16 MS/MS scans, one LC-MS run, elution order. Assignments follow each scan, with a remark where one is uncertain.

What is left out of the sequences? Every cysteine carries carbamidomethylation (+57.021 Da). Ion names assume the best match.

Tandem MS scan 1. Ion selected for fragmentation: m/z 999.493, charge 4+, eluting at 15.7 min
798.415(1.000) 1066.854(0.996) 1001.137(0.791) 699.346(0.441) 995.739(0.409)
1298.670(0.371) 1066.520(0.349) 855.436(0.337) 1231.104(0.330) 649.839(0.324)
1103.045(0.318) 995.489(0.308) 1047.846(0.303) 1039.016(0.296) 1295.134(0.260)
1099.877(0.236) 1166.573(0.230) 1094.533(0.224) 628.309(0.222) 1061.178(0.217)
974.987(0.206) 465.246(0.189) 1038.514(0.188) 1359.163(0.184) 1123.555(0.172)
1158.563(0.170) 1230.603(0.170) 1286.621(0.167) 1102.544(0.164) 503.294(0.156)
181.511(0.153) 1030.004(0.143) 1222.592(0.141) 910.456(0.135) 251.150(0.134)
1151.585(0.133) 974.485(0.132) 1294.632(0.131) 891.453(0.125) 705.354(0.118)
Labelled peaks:
- y5, 503.294
- y7, 705.354
- y9, 891.453
- y14, 1298.670
- y14(2+), 649.839
- y18(2+), 910.456
- y19(2+), 974.485
- y20(2+), 1038.514
- y21(2+), 1102.544
- y22(2+), 1166.573
- y23(2+), 1230.603
- y24(2+), 1294.632
- y30(3+), 1066.520
- b2, 251.150
- b4, 465.246
- b5, 628.309
- b6, 699.346
- b7, 798.415
- b8, 855.436
- b11, 1151.585
- y20-17(2+), 1030.004
- y19(2+) iso1, 974.987
- y20(2+) iso1, 1039.016
- y30(3+) iso1, 1066.854
- y21(2+) iso1, 1103.045
- y23(2+) iso1, 1231.104
- y24(2+) iso1, 1295.134
Match: LHDVYAVGPAQQQQQQQQQQQQHPPGGVSVSDAASVR (confident, 99%)
Monoisotopic mass: 3993.9430 Da
Organism: Chlamydomonas reinhardtii

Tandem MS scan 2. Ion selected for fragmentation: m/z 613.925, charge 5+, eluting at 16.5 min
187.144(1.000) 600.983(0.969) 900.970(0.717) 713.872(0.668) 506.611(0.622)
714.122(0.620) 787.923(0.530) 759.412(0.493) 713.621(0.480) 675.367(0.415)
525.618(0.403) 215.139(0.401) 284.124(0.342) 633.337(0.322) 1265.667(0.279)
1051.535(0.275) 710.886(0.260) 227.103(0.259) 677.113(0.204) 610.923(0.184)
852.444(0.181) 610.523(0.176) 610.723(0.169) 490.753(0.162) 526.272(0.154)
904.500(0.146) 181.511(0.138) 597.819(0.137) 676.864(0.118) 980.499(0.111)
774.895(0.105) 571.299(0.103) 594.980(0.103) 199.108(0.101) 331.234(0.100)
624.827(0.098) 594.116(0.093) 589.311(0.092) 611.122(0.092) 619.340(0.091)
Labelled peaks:
- y3, 331.234
- y13(2+), 675.367
- y14(2+), 710.886
- y15(2+), 759.412
- y15(3+), 506.611
- y16(2+), 787.923
- y16(3+), 525.618
- y17(2+), 852.444
- y18(2+), 900.970
- y18(3+), 600.983
- b2, 215.139
- b12(2+), 597.819
- b13, 1265.667
- b13(2+), 633.337
- b16(2+), 774.895
- b12-17(2+), 589.311
- b13-17(2+), 624.827
- a2, 187.144
- parent-17(5+), 610.523
- internal PE-28, 199.108
- internal PE, 227.103
- internal PEG, 284.124
- parent-17(5+) iso1, 610.723
- parent-17(5+) iso2, 610.923
- parent-17(5+) iso3, 611.122
Match: TLM(ox)GAIHLNLGGAPEGPAGTGKTETTKDLAK (possible, 45%) / TLM(ox)GALHLNLGGAPEGPAGTGKTETTKDLAK (possible, 45%)
The I/L forms fit the peaks equally well.

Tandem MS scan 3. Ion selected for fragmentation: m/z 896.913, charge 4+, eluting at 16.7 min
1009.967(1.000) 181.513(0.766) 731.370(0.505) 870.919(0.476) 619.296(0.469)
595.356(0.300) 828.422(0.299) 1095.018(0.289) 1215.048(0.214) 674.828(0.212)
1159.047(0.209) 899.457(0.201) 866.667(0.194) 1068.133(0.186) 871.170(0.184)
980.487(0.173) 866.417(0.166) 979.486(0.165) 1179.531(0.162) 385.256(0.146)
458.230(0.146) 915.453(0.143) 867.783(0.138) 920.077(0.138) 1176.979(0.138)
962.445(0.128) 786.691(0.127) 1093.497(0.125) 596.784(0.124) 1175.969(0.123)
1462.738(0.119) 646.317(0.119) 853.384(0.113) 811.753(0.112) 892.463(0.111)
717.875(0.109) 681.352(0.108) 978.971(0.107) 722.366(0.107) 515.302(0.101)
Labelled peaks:
- y3, 385.256
- y7, 828.422
- y8, 899.457
- b22(2+), 1093.497
- b16-17(2+), 870.919
Match: WGLHPSEVPRGPEEEGGGGGAEGGGAEEAGEQEPLR (possible, 60%)

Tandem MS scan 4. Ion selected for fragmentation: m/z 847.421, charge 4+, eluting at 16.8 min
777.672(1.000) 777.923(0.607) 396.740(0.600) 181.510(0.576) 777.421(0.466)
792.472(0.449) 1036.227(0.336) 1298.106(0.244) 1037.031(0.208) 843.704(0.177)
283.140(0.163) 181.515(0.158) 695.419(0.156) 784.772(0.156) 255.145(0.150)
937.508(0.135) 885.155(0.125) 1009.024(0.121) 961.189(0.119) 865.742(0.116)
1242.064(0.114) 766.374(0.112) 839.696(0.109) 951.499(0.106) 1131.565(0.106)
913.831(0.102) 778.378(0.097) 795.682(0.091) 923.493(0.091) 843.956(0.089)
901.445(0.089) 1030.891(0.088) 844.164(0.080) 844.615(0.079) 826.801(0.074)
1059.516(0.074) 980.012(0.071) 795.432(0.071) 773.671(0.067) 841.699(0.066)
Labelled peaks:
- y7, 695.419
- y8, 792.472
- y8(2+), 396.740
- y22(2+), 951.499
- y23(2+), 980.012
- y25(2+), 1037.031
- y37(3+), 1059.516
- b31(2+), 1298.106
- b31(3+), 865.742
Match: LPPKGTAM(ox)GADAGMGGGGGGGGGRPSADGALPPGVPLGR (unlikely, 35%) / LPPKGTAMGADAGM(ox)GGGGGGGGGRPSADGALPPGVPLGR (unlikely, 25%)
The peaks do not settle the modification site.

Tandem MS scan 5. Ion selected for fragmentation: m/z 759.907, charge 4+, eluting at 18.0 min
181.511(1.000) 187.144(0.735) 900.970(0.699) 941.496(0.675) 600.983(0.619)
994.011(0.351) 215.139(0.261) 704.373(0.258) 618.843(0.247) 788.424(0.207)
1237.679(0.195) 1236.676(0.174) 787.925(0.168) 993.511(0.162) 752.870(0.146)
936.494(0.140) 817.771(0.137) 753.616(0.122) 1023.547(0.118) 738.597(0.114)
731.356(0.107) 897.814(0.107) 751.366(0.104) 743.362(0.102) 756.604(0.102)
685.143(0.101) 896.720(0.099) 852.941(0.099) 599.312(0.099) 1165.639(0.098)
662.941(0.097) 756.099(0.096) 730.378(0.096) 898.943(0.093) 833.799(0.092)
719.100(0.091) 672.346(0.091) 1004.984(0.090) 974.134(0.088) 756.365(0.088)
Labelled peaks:
- y16(2+), 787.925
- y18(2+), 900.970
- y18(3+), 600.983
- y19(2+), 936.494
- y21(2+), 993.511
- y28(3+), 897.814
- y29(3+), 941.496
- b2, 215.139
- b12, 1165.639
- b13, 1236.676
- b13(2+), 618.843
- a2, 187.144
- y16(2+) iso1, 788.424
- y21(2+) iso1, 994.011
- b13 iso1, 1237.679
Match: TLMGAIHLTLGGAPEGPAGTGKTETTKDLAK (possible, 60%)

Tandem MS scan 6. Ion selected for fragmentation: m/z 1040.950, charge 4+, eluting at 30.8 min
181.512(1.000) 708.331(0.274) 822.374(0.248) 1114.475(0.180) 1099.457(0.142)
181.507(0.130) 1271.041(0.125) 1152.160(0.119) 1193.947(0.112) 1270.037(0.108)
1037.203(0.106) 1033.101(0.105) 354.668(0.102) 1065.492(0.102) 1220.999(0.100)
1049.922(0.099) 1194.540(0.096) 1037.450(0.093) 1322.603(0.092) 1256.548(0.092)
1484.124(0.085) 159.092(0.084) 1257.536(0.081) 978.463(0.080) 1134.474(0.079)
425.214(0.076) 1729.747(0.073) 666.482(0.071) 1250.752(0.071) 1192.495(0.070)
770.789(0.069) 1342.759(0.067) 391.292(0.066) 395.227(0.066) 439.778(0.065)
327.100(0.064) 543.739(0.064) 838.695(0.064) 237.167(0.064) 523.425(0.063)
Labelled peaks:
- y3, 425.214
- y6, 708.331
- y6(2+), 354.668
- y7, 822.374
- y9, 978.463
- y10, 1065.492
- y11, 1194.540
- y12, 1322.603
- b22(2+), 1134.474
- b25(2+), 1270.037
- b29(2+), 1484.124
- immonium W, 159.092
Match: VHYGGEDAHFISDYGGGMM(ox)GVADGVGGWQESGVNPADYSR (unlikely, 30%) / VHYGGEDAHFISDYGGGM(ox)MGVADGVGGWQESGVNPADYSR (unlikely, 30%)
The peaks do not settle the modification site.

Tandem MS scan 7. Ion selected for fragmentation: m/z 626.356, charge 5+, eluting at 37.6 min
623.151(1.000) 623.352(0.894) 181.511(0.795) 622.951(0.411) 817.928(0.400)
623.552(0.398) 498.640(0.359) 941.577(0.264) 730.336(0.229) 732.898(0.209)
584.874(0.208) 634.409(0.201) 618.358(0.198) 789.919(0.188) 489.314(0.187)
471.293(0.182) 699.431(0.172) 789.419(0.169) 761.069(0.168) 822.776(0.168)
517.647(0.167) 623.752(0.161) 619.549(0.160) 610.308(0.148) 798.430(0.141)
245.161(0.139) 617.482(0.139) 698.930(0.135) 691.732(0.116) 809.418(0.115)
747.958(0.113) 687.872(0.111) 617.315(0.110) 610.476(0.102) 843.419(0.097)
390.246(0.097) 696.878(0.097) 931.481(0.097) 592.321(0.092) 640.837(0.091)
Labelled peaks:
- y3, 390.246
- y4, 489.314
- y4(2+), 245.161
- y5, 618.358
- y8, 941.577
- y8(2+), 471.293
- y10(2+), 584.874
- y11(2+), 634.409
- y12(2+), 698.930
- y13(3+), 498.640
- y14(3+), 517.647
- y19(3+), 691.732
- b7, 730.336
- b8, 843.419
- b13(2+), 696.878
- b15(2+), 789.419
- b16(2+), 817.928
- b13-18(2+), 687.872
- b16-17(2+), 809.418
- parent-17(5+), 622.951
- parent-17(5+) iso1, 623.151
- parent-17(5+) iso2, 623.352
- parent-17(5+) iso3, 623.552
- y12(2+) iso1, 699.431
- b15(2+) iso1, 789.919
Match: KDSGNIDILVHSLANGPEVVKPLLEVSRK (probable, 90%)
Monoisotopic mass: 3126.7401 Da
Organism: Chlamydomonas reinhardtii

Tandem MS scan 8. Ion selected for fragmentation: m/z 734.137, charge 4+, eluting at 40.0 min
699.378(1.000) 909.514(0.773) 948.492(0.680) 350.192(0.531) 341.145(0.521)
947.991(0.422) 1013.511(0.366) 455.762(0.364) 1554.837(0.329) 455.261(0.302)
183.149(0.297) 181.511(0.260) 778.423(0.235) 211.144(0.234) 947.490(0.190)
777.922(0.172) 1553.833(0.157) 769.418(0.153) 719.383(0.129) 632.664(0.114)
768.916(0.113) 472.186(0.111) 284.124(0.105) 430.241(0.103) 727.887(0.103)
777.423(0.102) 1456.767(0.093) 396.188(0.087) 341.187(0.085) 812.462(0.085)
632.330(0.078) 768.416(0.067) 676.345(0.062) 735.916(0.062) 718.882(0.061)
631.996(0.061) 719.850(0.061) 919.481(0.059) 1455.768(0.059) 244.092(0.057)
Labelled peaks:
- y4, 430.241
- y7, 699.378
- y7(2+), 350.192
- y8, 812.462
- y9, 909.514
- y9(2+), 455.261
- b14(2+), 727.887
- b15, 1553.833
- b15(2+), 777.423
- b19(2+), 947.490
- y7-18(2+), 341.187
- b14-18(2+), 718.882
- b15-18(2+), 768.416
- internal PI-28, 183.149
- internal PI, 211.144
- internal GEG, 244.092
- internal PGE, 284.124
- internal PGEG, 341.145
- internal PGEGM, 472.186
- b15-18(2+) iso1, 768.916
- b15-18(2+) iso2, 769.418
- b15(2+) iso1, 777.922
- b15(2+) iso2, 778.423
- b19(2+) iso1, 947.991
- b19(2+) iso2, 948.492
Match: VPISDIMRPGSSLTVPGEGMPLPATPSAR (probable, 90%)
Monoisotopic mass: 2932.5150 Da

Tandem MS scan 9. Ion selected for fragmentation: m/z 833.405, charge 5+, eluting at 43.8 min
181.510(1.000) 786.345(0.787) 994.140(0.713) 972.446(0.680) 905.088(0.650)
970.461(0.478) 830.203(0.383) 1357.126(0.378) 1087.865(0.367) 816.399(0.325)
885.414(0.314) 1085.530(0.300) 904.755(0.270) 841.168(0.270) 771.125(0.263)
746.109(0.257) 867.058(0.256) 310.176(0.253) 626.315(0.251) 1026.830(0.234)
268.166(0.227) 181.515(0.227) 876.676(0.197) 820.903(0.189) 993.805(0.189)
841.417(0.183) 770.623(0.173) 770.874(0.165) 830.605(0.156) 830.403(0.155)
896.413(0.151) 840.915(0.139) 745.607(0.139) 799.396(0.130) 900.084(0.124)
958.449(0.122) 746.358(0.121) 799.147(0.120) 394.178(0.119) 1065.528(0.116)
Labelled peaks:
- y2, 310.176
- y5, 626.315
- y6, 786.345
- y7, 885.414
- y8, 972.446
- y9, 1085.530
- b23(3+), 867.058
- b24(3+), 904.755
- b27(3+), 993.805
- b28(3+), 1026.830
- internal PVA, 268.166
- b24(3+) iso1, 905.088
Match: AMGHTYKGLAQTGAWGCFDEFNRIPVAVLSVCSTQYK (probable, 90%)
Monoisotopic mass: 4161.9863 Da

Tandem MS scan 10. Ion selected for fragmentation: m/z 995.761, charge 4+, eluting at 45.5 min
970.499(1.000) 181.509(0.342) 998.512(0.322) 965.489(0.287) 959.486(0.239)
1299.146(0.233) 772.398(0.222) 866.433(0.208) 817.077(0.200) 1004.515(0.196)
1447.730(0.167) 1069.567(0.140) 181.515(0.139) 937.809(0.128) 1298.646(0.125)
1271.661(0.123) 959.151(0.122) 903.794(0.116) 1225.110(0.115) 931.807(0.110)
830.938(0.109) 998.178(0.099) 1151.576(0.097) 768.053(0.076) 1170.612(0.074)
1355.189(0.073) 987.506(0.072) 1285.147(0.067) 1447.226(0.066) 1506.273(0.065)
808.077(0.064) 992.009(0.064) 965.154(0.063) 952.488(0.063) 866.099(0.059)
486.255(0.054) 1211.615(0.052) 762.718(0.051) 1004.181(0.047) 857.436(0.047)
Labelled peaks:
- y6, 772.398
- y8, 970.499
- y9, 1069.567
- y10, 1170.612
- y11, 1271.661
- b16(2+), 830.938
- b23(2+), 1151.576
- b23(3+), 768.053
- b24(2+), 1225.110
- b24(3+), 817.077
- b25(2+), 1298.646
- b25(3+), 866.099
- b26(2+), 1355.189
- b26(3+), 903.794
- b29(3+), 1004.181
- y8-18, 952.488
- b28-18(2+), 1447.226
- b28-17(2+), 1447.730
- b25(2+) iso1, 1299.146
Match: ALRHDRPGILSMANAGPGTNGSQFFITTVPTPWLDNK (probable, 90%)
Monoisotopic mass: 3979.0163 Da
Organism: Chlamydomonas reinhardtii

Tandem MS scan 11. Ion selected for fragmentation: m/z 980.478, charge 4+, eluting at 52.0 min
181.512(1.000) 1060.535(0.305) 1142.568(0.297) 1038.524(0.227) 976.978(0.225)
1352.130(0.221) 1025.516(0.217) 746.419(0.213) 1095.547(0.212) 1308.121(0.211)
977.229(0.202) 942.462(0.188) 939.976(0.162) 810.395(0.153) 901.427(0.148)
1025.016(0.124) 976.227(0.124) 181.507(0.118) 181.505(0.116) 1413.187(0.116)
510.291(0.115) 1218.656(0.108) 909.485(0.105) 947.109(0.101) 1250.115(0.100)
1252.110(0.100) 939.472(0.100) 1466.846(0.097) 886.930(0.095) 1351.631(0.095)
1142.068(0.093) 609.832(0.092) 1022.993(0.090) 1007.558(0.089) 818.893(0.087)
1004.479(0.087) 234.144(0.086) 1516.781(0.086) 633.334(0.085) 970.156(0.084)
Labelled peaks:
- y2, 234.144
- y4, 510.291
- y9, 1007.558
- y11, 1218.656
- y11(2+), 609.832
- y18(2+), 1025.016
- y19(2+), 1060.535
- y20(2+), 1142.068
- b5, 633.334
- b6, 746.419
- b7, 909.485
- b8, 1038.524
- b9, 1095.547
- b14(2+), 818.893
- parent-17(4+), 976.227
- y18(2+) iso1, 1025.516
Match: YRVDVLYEGPLDDTYATAIRNCDPNGPLMVYISK (probable, 90%)
Monoisotopic mass: 3917.8968 Da
Organism: Chlamydomonas reinhardtii

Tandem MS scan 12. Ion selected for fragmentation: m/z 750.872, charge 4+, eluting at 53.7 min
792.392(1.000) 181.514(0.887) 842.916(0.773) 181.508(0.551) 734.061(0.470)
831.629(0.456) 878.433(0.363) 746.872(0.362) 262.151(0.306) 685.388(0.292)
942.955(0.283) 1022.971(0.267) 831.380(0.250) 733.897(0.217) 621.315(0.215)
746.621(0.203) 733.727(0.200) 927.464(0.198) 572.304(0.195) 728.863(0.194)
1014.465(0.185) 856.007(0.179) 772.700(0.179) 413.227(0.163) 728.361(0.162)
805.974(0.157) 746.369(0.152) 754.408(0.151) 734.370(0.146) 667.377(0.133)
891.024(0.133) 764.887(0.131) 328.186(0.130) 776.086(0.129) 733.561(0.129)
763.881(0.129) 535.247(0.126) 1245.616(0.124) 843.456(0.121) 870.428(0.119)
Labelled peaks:
- y2, 262.151
- y5, 535.247
- y9, 927.464
- y12(2+), 621.315
- y14(2+), 728.361
- y15(2+), 763.881
- y16(2+), 792.392
- y17(2+), 842.916
- y18(2+), 878.433
- y19(2+), 942.955
- y20(2+), 1022.971
- y23(3+), 772.700
- b6, 572.304
- b7, 685.388
- b9, 843.456
- b12, 1245.616
- y20-17(2+), 1014.465
- b7-18, 667.377
- b8-18, 754.408
- parent-18(4+), 746.369
- parent-17(4+), 746.621
- y14(2+) iso1, 728.863
- parent-17(4+) iso1, 746.872
Match: ISSVNAISALCEATGADVSQVAHAIGTDSR (probable, 90%)
Monoisotopic mass: 2999.4618 Da
Organism: Chlamydomonas reinhardtii

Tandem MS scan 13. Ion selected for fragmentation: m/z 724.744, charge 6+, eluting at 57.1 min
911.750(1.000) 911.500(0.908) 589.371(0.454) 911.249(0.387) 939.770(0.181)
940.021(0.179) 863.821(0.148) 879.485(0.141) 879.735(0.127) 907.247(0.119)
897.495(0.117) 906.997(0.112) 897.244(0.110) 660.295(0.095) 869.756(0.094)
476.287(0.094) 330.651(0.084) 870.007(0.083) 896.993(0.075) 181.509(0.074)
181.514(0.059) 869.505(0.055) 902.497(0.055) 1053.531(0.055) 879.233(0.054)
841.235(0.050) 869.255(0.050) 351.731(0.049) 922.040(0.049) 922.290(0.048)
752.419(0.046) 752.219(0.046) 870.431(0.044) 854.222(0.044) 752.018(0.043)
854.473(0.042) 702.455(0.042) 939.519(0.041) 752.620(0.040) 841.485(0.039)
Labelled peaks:
- y6, 660.295
- y6(2+), 330.651
- y8, 870.431
- y23(3+), 863.821
- b4, 476.287
- b5, 589.371
- b6, 702.455
- b6(2+), 351.731
Match: KTVFIIGATNRPDIIDPALLRPGRLDQLIYIPLPDEGSR (possible, 60%)

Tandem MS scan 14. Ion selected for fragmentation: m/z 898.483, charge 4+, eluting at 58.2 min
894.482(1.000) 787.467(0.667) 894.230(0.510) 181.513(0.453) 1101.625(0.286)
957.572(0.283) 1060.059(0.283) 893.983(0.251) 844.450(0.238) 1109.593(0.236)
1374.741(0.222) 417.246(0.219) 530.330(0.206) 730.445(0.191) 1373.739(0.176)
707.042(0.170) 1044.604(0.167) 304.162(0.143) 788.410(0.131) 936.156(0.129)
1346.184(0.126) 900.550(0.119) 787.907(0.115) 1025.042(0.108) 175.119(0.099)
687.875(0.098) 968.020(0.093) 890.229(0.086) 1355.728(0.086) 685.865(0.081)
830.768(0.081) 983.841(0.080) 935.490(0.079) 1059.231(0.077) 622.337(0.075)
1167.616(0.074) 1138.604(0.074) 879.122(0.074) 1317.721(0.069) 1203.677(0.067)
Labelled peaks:
- y1, 175.119
- y2, 304.162
- y3, 417.246
- y4, 530.330
- y6, 730.445
- y7, 787.467
- y8, 900.550
- y9, 957.572
- y10, 1044.604
- y11, 1101.625
- y15, 1373.739
- b12(2+), 685.865
- b14(2+), 787.907
- b15(2+), 844.450
- b16(2+), 893.983
- b19(2+), 1060.059
- b19(3+), 707.042
- b20(2+), 1109.593
- b24(3+), 830.768
- b27(2+), 1346.184
- b28(3+), 935.490
- y15-18, 1355.728
- parent-17(4+), 894.230
- b14(2+) iso1, 788.410
- parent-17(4+) iso1, 894.482
- y15 iso1, 1374.741
Match: IRKLADNCTGLQGFLVFNAVGGGTGSGLGSLLLER (probable, 90%)
Monoisotopic mass: 3589.9039 Da

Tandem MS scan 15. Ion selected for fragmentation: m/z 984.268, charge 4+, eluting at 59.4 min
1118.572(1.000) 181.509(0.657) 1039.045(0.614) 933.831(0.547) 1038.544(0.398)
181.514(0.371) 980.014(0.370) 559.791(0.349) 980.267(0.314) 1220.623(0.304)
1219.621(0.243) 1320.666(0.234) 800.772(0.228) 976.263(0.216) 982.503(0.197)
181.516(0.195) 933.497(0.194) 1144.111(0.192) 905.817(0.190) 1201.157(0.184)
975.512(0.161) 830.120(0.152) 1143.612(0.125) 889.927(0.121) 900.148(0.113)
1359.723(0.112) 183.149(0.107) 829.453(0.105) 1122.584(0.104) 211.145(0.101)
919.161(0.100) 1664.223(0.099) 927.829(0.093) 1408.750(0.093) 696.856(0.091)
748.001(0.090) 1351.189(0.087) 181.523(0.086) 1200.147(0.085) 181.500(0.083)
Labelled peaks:
- y10, 1118.572
- y10(2+), 559.791
- y11, 1219.621
- y12, 1320.666
- y23(2+), 1201.157
- b21(2+), 1038.544
- b23(2+), 1143.612
- b24(2+), 1200.147
- b25(3+), 829.453
- b27(3+), 905.817
- b28(2+), 1408.750
- parent-17(4+), 980.014
- parent-17(4+) iso1, 980.267
- b21(2+) iso1, 1039.045
- b23(2+) iso1, 1144.111
- y11 iso1, 1220.623
Match: GLDMKDVDVPVIGGHAGSTILPLLSQTTPPVTFTEAEK (possible, 60%)

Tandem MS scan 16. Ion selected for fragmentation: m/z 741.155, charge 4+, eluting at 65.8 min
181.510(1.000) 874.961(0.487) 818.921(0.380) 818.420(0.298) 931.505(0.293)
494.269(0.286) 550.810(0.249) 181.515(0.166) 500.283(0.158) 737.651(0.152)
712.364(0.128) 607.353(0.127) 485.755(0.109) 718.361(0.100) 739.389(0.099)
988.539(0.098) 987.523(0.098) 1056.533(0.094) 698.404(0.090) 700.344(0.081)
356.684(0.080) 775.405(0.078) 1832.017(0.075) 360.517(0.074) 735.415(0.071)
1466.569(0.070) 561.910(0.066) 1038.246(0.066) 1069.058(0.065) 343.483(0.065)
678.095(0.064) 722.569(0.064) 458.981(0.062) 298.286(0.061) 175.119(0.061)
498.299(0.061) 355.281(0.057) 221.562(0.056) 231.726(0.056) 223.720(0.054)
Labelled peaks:
- y1, 175.119
- y4, 500.283
- y6, 712.364
- y6(2+), 356.684
- y9, 1056.533
- y12(2+), 718.361
- y14(2+), 818.420
- y15(2+), 874.961
- y16(2+), 931.505
- b9, 987.523
- b9(2+), 494.269
- b10(2+), 550.810
- b11(2+), 607.353
- b9-17(2+), 485.755
- b13-18(2+), 698.404
- y14(2+) iso1, 818.921
Match: CAIKTSVLNLLISLLEHSEKPDIPDR (probable, 90%)
Monoisotopic mass: 2960.6005 Da
Organism: Chlamydomonas reinhardtii

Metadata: Origin (species): Chlamydomonas reinhardtii. Conditions of this sample: strain: CC-4422 (dhc1b-3, mt+); genotype: dhc1b-3 temperature-sensitive dynein-2 heavy chain mutant; material: cilia; treatment: 34 °C for 10 hours, in situ DSSO cross-linking; medium: Tris-acetate-phosphate (TAP); extract: DSSO cross-linked peptides, size exclusion chromatography fraction; fraction: SEC A4. Enzyme: trypsin. Instrument for these spectra: Orbitrap Eclipse.